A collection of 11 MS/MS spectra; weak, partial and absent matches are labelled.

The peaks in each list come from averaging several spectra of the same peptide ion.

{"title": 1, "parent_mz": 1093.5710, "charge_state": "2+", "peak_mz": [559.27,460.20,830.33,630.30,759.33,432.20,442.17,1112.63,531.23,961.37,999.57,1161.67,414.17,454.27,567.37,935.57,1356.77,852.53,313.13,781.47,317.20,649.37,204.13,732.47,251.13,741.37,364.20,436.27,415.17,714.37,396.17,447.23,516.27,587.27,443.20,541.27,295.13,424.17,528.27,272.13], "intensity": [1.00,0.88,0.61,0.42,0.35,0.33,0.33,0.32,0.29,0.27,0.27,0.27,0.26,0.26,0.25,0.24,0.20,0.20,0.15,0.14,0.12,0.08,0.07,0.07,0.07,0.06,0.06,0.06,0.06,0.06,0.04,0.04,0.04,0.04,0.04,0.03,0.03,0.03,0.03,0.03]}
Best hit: Q[-17.0265]NSFVAEAMLLM[+15.9949]ATILHLGK
Estimated confidence: near certain, 99%
Close rivals: none
Chemical formula: C98H160N24O28S2
Assigned peaks: 559.27 [b_5] | 460.20 [b_4] | 830.33 [b_8] | 630.30 [b_6] | 759.33 [b_7] | 432.20 [a_4] | 442.17 [b_4-H2O] | 1112.63 [y_10] | 531.23 [a_5] | 961.37 [b_9] | 999.57 [y_9] | 454.27 [y_4] | 567.37 [y_5] | 935.57 [b_17^2+] | 1356.77 [y_12] | 852.53 [y_8] | 313.13 [b_3] | 781.47 [y_7] | 317.20 [y_3] | 204.13 [y_2] | 741.37 [b_7-H2O] | 436.27 [y_4-H2O] | 714.37 [y_13^2+] | 541.27 [b_5-H2O] | 295.13 [b_3-H2O]

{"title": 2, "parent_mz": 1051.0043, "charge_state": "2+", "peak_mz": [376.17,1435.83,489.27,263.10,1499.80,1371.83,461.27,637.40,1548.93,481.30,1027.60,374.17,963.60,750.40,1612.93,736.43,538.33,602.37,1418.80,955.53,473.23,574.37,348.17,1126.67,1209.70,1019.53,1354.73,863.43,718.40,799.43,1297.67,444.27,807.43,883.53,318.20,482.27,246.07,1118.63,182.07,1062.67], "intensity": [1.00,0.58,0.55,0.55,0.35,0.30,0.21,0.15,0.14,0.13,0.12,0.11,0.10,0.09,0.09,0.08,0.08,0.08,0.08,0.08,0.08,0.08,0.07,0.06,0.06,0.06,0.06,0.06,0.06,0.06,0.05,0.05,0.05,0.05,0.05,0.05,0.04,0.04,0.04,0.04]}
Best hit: DM[+15.9949]IILPEM[+15.9949]VGSM[+15.9949]VGVYNGK
Estimated confidence: near certain, 99%
Close rivals: none
Chemical formula: C90H149N21O30S3
Assigned peaks: 376.17 [b_3] | 489.27 [b_4] | 263.10 [b_2] | 1499.80 [y_14] | 461.27 [a_4] | 637.40 [y_6] | 481.30 [y_4] | 1027.60 [y_10] | 750.40 [y_14^2+] | 1612.93 [y_15] | 736.43 [y_7] | 602.37 [b_5] | 574.37 [a_5] | 348.17 [a_3] | 1126.67 [y_11] | 863.43 [y_16^2+] | 718.40 [y_7-H2O] | 883.53 [y_8] | 318.20 [y_3] | 482.27 [y_4 M+1] | 246.07 [b_2-NH3]

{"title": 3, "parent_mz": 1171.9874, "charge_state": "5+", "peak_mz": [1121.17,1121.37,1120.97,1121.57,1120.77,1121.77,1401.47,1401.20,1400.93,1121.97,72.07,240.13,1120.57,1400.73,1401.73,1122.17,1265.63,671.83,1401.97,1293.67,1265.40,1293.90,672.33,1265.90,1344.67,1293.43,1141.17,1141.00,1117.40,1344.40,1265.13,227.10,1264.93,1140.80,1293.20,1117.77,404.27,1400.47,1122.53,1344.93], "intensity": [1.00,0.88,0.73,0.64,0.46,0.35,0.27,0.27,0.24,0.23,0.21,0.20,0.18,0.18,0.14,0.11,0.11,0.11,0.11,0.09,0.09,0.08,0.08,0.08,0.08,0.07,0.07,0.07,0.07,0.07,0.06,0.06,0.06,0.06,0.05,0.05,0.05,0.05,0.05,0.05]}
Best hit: ASVPEGFLSELTQQLAQATGKPAQYIAVHVVPDQLMTFSGTSDPC[+57.0215]ALC[+57.0215]SLHSIGK
Estimated confidence: toss-up, 60%
Close rivals: none
Assigned peaks: 1401.20 [b_27^2+] | 72.07 [imm(V)] | 240.13 [b_3-H2O] | 671.83 [y_12^2+] | 404.27 [y_4]

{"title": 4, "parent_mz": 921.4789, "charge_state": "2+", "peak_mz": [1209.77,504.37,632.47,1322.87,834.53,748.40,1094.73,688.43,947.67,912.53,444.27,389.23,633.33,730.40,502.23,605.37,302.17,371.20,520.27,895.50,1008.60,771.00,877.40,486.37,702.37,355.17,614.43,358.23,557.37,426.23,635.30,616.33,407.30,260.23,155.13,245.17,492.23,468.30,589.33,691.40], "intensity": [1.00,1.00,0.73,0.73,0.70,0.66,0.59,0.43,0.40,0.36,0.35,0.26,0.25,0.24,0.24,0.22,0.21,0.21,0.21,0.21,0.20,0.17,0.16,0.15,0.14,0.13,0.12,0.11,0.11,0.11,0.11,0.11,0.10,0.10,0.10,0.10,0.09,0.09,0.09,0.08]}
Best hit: PGFSMLDFLSDKPFIK
Estimated confidence: near certain, 99%
Close rivals: none
Chemical formula: C88H132N18O23S
Assigned peaks: 1209.77 [y_10] | 504.37 [y_4] | 632.47 [y_5] | 1322.87 [y_11] | 834.53 [y_7] | 748.40 [b_7] | 1094.73 [y_9] | 947.67 [y_8] | 912.53 [parent-H2O^2+] | 389.23 [b_4] | 633.33 [b_6] | 730.40 [b_7-H2O] | 502.23 [b_5-H2O] | 605.37 [a_6 or y_10^2+] | 302.17 [b_3] | 371.20 [b_4-H2O] | 520.27 [b_5] | 895.50 [b_8] | 1008.60 [b_9] | 771.00 [y_13^2+] | 877.40 [b_8-H2O] | 486.37 [y_4-H2O] | 614.43 [y_5-H2O] | 616.33 [b_6-NH3] | 407.30 [y_3] | 260.23 [y_2] | 155.13 [b_2] | 492.23 [a_5]

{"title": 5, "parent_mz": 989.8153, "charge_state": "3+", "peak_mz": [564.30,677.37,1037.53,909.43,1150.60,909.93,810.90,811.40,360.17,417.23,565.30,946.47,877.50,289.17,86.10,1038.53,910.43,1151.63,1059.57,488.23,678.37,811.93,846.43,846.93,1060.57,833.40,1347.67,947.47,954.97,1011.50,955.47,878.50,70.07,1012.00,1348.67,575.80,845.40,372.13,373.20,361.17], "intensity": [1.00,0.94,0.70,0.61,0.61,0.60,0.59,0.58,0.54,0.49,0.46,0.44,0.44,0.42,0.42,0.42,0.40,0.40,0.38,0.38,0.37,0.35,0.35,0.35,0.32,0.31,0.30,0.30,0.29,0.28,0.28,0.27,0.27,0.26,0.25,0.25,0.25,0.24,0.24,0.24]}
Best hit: GAPFDPTFILGC[+57.0215]APC[+57.0215]NVIC[+57.0215]SIIFQNR
Estimated confidence: near certain, 99%
Close rivals: none
Chemical formula: C132H203N35O37S3
Assigned peaks: 564.30 [y_4] | 677.37 [y_5] | 1037.53 [y_8] | 909.43 [b_17^2+] | 1150.60 [y_9] | 810.90 [y_13^2+] | 417.23 [y_3] | 565.30 [y_4 M+1] | 946.47 [b_9] | 877.50 [y_7] | 289.17 [y_2] | 86.10 [imm(L/I)] | 1038.53 [y_8 M+1] | 1151.63 [y_9 M+1] | 1059.57 [b_10] | 488.23 [b_5] | 678.37 [y_5 M+1] | 846.43 [y_14^2+] | 1060.57 [b_10 M+1] | 833.40 [b_8] | 1347.67 [b_13] | 947.47 [b_9 M+1] | 954.97 [y_16^2+] | 1011.50 [y_17^2+] | 878.50 [y_7 M+1] | 70.07 [imm(P)] | 1348.67 [b_13 M+1] | 575.80 [y_9^2+]

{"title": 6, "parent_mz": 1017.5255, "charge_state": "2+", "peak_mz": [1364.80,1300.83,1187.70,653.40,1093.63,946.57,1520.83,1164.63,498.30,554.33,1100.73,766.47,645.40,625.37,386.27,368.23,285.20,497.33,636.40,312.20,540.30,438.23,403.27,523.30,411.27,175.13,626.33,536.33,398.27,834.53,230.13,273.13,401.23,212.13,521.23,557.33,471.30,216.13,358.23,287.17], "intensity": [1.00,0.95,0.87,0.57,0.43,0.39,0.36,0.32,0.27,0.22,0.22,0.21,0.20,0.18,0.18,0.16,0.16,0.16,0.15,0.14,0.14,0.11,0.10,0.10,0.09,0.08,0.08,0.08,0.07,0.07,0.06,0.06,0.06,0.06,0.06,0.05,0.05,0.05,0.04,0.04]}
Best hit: LGNTQGVISAFSTIM[+15.9949]SVHR
Estimated confidence: near certain, 99%
Close rivals: none
Chemical formula: C87H144N26O28S
Assigned peaks: 1364.80 [y_12] | 653.40 [b_7-NH3] | 1093.63 [y_9] | 946.57 [y_8] | 1520.83 [y_14] | 1164.63 [y_10] | 498.30 [y_4] | 554.33 [b_6-NH3] | 766.47 [b_8-NH3] | 645.40 [y_5] | 386.27 [b_4] | 368.23 [b_4-H2O] | 285.20 [b_3] | 497.33 [b_5-NH3] | 312.20 [y_2] | 411.27 [y_3] | 175.13 [y_1] | 358.23 [a_4]

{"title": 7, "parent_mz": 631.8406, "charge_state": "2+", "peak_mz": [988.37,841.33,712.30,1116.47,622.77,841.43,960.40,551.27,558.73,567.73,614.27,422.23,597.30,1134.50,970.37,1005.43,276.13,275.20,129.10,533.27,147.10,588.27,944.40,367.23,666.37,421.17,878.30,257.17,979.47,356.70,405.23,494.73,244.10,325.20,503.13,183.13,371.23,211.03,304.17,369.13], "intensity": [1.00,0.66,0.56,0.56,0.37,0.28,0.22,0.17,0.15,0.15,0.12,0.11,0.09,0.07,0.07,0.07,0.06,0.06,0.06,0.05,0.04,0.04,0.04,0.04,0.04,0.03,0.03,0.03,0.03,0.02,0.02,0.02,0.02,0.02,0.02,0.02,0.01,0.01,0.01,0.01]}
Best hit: PLRTEDEFKK
Estimated confidence: near certain, 99%
Close rivals: none
Chemical formula: C56H91N15O18
Assigned peaks: 988.37 [b_8] | 841.33 [b_7] | 712.30 [b_6] | 1116.47 [b_9] | 622.77 [parent-H2O^2+] | 960.40 [a_8] | 551.27 [y_4] | 558.73 [b_9^2+] | 422.23 [y_3] | 597.30 [b_5] | 970.37 [b_8-H2O] | 275.20 [y_2] | 129.10 [y_1-H2O] | 533.27 [y_4-H2O] | 147.10 [y_1] | 367.23 [b_3] | 666.37 [y_5] | 421.17 [b_7^2+] | 878.30 [y_7-H2O] | 257.17 [y_2-H2O] | 356.70 [b_6^2+] | 405.23 [y_3-NH3] | 494.73 [b_8^2+] | 183.13 [a_2] | 211.03 [b_2]

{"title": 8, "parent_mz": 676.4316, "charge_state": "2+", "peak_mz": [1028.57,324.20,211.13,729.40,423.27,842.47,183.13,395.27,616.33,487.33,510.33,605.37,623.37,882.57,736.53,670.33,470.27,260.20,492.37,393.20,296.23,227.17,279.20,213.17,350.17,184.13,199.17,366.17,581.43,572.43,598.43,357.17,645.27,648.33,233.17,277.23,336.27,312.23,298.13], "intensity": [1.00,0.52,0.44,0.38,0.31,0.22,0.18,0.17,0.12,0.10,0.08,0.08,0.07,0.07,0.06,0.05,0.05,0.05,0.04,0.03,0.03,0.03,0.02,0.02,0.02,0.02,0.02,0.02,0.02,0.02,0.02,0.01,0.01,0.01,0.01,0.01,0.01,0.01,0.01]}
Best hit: PLLVSLIENILK
Estimated confidence: near certain, 99%
Close rivals: none
Chemical formula: C64H114N14O17
Assigned peaks: 1028.57 [y_9] | 324.20 [b_3] | 211.13 [b_2] | 729.40 [y_6] | 423.27 [b_4] | 842.47 [y_7] | 183.13 [a_2] | 395.27 [a_4] | 616.33 [y_5] | 487.33 [y_4] | 510.33 [b_5] | 605.37 [b_6-H2O] | 623.37 [b_6] | 736.53 [b_7] | 470.27 [y_4-NH3] | 260.20 [y_2] | 492.37 [b_5-H2O] | 296.23 [a_3]

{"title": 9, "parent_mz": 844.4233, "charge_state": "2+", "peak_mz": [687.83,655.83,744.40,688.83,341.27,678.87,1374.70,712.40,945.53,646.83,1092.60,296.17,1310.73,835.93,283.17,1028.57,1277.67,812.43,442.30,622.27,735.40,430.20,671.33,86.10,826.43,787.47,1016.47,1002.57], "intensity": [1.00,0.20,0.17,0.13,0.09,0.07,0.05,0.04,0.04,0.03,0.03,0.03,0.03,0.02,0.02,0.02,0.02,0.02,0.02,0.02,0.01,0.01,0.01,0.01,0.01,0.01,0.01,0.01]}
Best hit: ISLPGQM[+15.9949]TGTPM[+15.9949]TPPK
Estimated confidence: near certain, 99%
Close rivals: none
Chemical formula: C72H122N18O24S2
Assigned peaks: 687.83 [y_13^2+] | 744.40 [y_14^2+] | 341.27 [y_3] | 678.87 [y_13-H2O^2+] | 1374.70 [y_13] | 945.53 [y_9] | 1092.60 [y_10] | 296.17 [b_3-H2O] | 1277.67 [y_12] | 442.30 [y_4] | 787.47 [y_7] | 1002.57 [b_10]

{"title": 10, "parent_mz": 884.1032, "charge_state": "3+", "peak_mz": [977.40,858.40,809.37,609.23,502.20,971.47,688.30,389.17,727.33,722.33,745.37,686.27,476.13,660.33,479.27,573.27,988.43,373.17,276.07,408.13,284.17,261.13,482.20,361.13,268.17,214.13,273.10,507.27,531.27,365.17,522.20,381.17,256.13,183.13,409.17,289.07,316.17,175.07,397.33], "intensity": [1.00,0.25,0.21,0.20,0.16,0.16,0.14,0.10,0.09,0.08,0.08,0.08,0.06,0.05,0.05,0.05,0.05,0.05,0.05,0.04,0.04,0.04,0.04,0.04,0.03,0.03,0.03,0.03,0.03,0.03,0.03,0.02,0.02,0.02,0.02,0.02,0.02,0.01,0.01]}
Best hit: ATLSSEVGIIIC[+57.0215]DISNPASLDEM[+15.9949]AK
Estimated confidence: very likely, 90%
Close rivals: none
Chemical formula: C111H188N28O42S2
Assigned peaks: 977.40 [y_9] | 858.40 [b_9] | 809.37 [y_7] | 609.23 [y_5] | 971.47 [b_10] | 688.30 [b_7] | 727.33 [b_8-H2O] | 722.33 [y_6] | 745.37 [b_8] | 476.13 [y_4-H2O] | 660.33 [a_7] | 373.17 [b_4] | 268.17 [b_3-H2O] | 365.17 [y_3] | 183.13 [y_3^2+]

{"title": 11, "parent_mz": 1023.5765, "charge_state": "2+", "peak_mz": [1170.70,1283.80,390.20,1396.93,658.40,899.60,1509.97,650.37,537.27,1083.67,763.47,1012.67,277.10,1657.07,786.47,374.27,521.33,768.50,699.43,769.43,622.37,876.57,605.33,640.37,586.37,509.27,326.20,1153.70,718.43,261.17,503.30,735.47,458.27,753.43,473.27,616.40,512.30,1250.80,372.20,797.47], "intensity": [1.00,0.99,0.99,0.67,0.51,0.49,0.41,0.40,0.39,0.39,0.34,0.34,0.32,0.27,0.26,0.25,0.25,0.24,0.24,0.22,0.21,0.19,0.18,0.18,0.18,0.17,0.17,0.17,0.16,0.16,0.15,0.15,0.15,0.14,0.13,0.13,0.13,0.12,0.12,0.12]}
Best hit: M[+15.9949]ELFLLLSAILQHFNLK
Estimated confidence: near certain, 99%
Close rivals: none
Chemical formula: C97H156N22O24S
Assigned peaks: 1170.70 [y_10] | 1283.80 [y_11] | 390.20 [b_3] | 1396.93 [y_12] | 658.40 [y_5] | 899.60 [y_7] | 1509.97 [y_13] | 650.37 [b_5] | 537.27 [b_4] | 1083.67 [y_9] | 763.47 [b_6] | 1012.67 [y_8] | 277.10 [b_2] | 1657.07 [y_14] | 786.47 [y_6] | 374.27 [y_3] | 521.33 [y_4] | 768.50 [y_6-H2O] | 622.37 [a_5] | 876.57 [b_7] | 640.37 [y_5-H2O] | 509.27 [a_4] | 1153.70 [y_10-NH3] | 503.30 [y_4-H2O] | 735.47 [a_6] | 372.20 [b_3-H2O]

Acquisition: Derived from Rattus norvegicus. Tandem mass spectra were obtained by CID. Fragment m/z values are accurate only to about 0.5.